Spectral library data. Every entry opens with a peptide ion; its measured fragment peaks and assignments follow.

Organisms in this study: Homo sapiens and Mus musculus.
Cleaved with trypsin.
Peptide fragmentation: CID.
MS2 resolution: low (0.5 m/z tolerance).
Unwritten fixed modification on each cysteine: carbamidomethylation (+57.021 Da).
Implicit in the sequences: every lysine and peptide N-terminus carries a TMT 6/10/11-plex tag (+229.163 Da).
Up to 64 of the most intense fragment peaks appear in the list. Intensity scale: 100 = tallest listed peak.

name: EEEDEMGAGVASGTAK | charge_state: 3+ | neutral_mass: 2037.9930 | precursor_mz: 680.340
            ProductMz    Relative intensity                   ion
-----------------------------------------------------------------
                230.3                     4
                373.0                     7
                376.1                    58                    y1
                377.3                     5                y1 M+1
                447.2                    20                    y2
                448.1                     5                y2 M+1
                525.1                     5
                548.3                    13                    y3
                560.4                     4
                561.2                     3
                580.5                     3
                587.2                    24                y4-H2O
                588.0                     3            y4-H2O M+1
                589.3                    52                  b9^2
                605.2                    20                    y4
                605.9                     5
                606.8                     4
                624.7                     5
                626.3                     6
                631.3                     7
                635.4                     3
                638.8                   100                 b10^2
                645.3                     3
                648.0                     8
                649.2                     4
                653.6                     9
                659.1                    15
                660.1                     3
                662.3                    10
                663.2                     7
                664.2                     8
                665.8                     6
                668.4                    59
                670.0                     8
                671.3                    23
                672.5                     4
                674.4                    83
                692.4                    16                    y5
                693.4                     3                y5 M+1
                703.5                     4
                717.8                    57                 b12^2
                718.8                     8
                737.5                    23             b13-H2O^2
                745.4                    22                y6-H2O
                746.3                     9
                751.3                     7
                763.3                     7                    y6
                776.6                     3
                782.9                     3
                784.1                     7
                787.6                     5
                796.2                     3
                797.2                    40                 b14^2
                809.8                     4
                823.1                    38
                823.8                    62
                825.1                     3
                832.2                    29
                833.0                    16
               1120.3                     5                    b8
               1177.4                     5                    b9
               1178.2                     4                b9 M+1
               1276.3                     4                   b10
               1277.7                     4
END
Est. probability: 0.99

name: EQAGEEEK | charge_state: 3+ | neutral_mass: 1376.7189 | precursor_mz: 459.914
            ProductMz    Relative intensity                   ion
-----------------------------------------------------------------
                170.1                     2
                187.2                     7
                230.3                     2
                241.1                     8
                244.2                     9      b2^2 or y2-H2O^2
                245.1                     2
                253.3                     6                  y2^2
                258.1                     2
                259.1                    13
                279.7                     3
                298.2                     2
                299.6                     4
                308.5                    36                  b4^2
                309.3                     5
                316.2                     5
                317.8                    24                  y3^2
                358.8                     4
                364.3                     4
                372.9                    52                  b5^2
                375.2                     3
                376.3                    84                    y1
                377.4                     8                y1 M+1
                382.3                     4                  y4^2
                387.1                     2
                388.2                     2
                392.8                     6
                402.1                    11              y5-H2O^2
                407.8                     2
                410.8                     6                  y5^2
                423.3                     4
                427.1                     2
                428.3                    11              b6-H2O^2
                436.4                     2
                437.3                    74                  b6^2
                438.7                     2
                442.1                     7
                445.2                     3
                446.3                     3                  y6^2
                448.1                    30
                450.9                    13
                454.1                    14               p-H2O^3
                477.8                     4
                487.5                    24          b2 or y2-H2O
                489.4                     3
                492.8                     9              b7-H2O^2
                495.7                     2
                500.9                     2
                501.9                   100                  b7^2
                504.2                     2
                505.3                    75                    y2
                506.4                    13                y2 M+1
                516.2                     1
                541.3                     1
                544.3                     2
                557.0                     2
                558.3                    38                    b3
                559.4                     5                b3 M+1
                615.3                    24                    b4
                616.5                    14
                634.5                    29                    y3
                743.2                     2
                744.7                    68                    b5
                763.1                     1
                873.8                    16
END
Est. probability: 0.99

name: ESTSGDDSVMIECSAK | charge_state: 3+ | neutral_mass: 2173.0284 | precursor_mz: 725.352
            ProductMz    Relative intensity                   ion
-----------------------------------------------------------------
                230.1                     1
                313.2                     2
                343.4                     2
                376.2                    23                    y1
                377.1                     6                y1 M+1
                430.0                     1
                447.2                    11                    y2
                448.2                     4                y2 M+1
                469.1                     1
                516.2                     1
                534.3                     9                    y3
                535.5                     4                y3 M+1
                545.4                     7
                554.4                     8                  b9^2
                585.0                     1
                586.1                     2
                619.8                    11                 b10^2
                620.7                     3
                652.9                     2
                667.3                     2             b11-H2O^2
                676.8                    25                 b11^2
                689.3                    27
                693.7                   100
                695.4                     6
                696.4                     3
                706.0                     2
                708.0                     5
                709.3                     2
                713.6                     2
                714.7                     2
                716.7                     7
                740.9                    10                 b12^2
                741.7                     5
                775.9                     4
                805.1                     1
                805.9                     1
                810.4                     4
                812.3                     1
                819.0                     9
                819.7                     4
                821.5                    10
                823.3                     8                    y5
                824.4                     5                y5 M+1
                855.6                     2
                864.5                     6                 b14^2
                865.2                     3
                891.4                    37
                899.7                     2
                900.5                    12
                936.3                     2
                937.3                     1
               1009.3                     1
               1068.5                     2
               1107.3                     7                    b9
               1108.2                     7
               1109.3                     2
               1238.2                     4
               1239.2                     5
               1240.2                     2
               1351.2                     2
               1352.1                     4
               1353.2                     2
               1480.1                     1
               1481.1                     1
END
Est. probability: 0.99

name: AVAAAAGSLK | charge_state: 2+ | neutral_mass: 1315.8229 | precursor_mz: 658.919
            ProductMz    Relative intensity                   ion
-----------------------------------------------------------------
                230.1                    15
                311.2                    11
                376.2                    71                    y1
                400.3                    18                    b2
                412.2                    16
                413.1                    22
                414.1                    16
                453.3                    24                b3-H2O
                471.3                    36                    b3
                472.9                    15
                475.3                    28
                489.2                    16                    y2
                503.8                    12
                535.3                    11
                542.5                    36                    b4
                543.7                    13
                546.1                    10
                576.3                    10                    y3
                590.6                    10
                603.3                    10
                613.4                    36                    b5
                616.2                    10
                617.2                    11
                633.2                    17
                635.4                    14
                637.1                    23
                638.2                    12
                639.6                    22
                640.7                    21
                642.3                    12
                645.2                    13
                646.5                    19
                647.7                    15
                649.9                   100               p-H2O^2
                652.6                    11
                653.3                    15
                673.3                    10
                684.8                    10
                686.8                    48
                704.5                    24                    y5
                715.4                    33
                741.6                    10                    b7
                747.7                    37
                751.0                    14
                753.3                    21
                756.8                    11
                773.9                    10
                775.3                    47                    y6
                800.4                    96
                829.6                    13
                846.6                    25                    y7
                904.3                    50
                905.4                    57
                906.7                    11
                917.3                    28
                942.2                    12
               1005.5                    13
               1006.6                    21
               1016.7                    11                    y9
               1158.6                    17
               1159.6                    15
               1160.3                    15
               1161.6                    22
               1162.4                    15
END
Est. probability: 0.99

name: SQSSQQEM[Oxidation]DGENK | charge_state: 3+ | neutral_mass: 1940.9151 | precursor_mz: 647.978
            ProductMz    Relative intensity                   ion
-----------------------------------------------------------------
                230.3                    12
                248.1                    36
                313.2                     8
                376.2                    33                    y1
                470.5                     8
                473.0                     8
                490.2                    52                    y2
                491.3                     9                y2 M+1
                534.9                    11
                556.2                    10
                575.7                     9
                576.7                    27
                597.0                     9
                604.3                     8
                610.1                     8
                611.7                     8
                613.3                     8
                616.7                    13
                617.7                     9
                618.9                    18
                620.0                     8
                621.5                    17
                624.1                    12
                625.0                    21
                626.2                    15
                627.1                    12
                630.0                    40
                630.6                    58
                631.3                    13
                633.2                    12
                634.0                    12
                636.4                    75
                638.6                    19
                639.5                    27
                641.8                    35               p-H2O^3
                642.5                    32
                662.0                    10         b10^2 or y9^2
                663.0                    14
                676.3                     9                    y4
                706.3                     9
                717.7                    11             b11-H2O^2
                726.9                    50                 b11^2
                728.1                    11
                734.9                     9
                747.1                    19                    b5
                769.9                     8
                784.1                    11
                791.5                     8
                807.2                    14
                838.8                     9
                847.1                    17
                848.0                   100
                848.8                    17
                875.5                    20                    b6
                876.6                    10                b6 M+1
                884.6                    10
                892.5                    22
                893.5                    39
                894.5                    24
               1005.8                     9
               1034.3                     8
               1035.3                     8
               1067.2                     9                    y7
               1140.6                    16
END
Est. probability: 0.99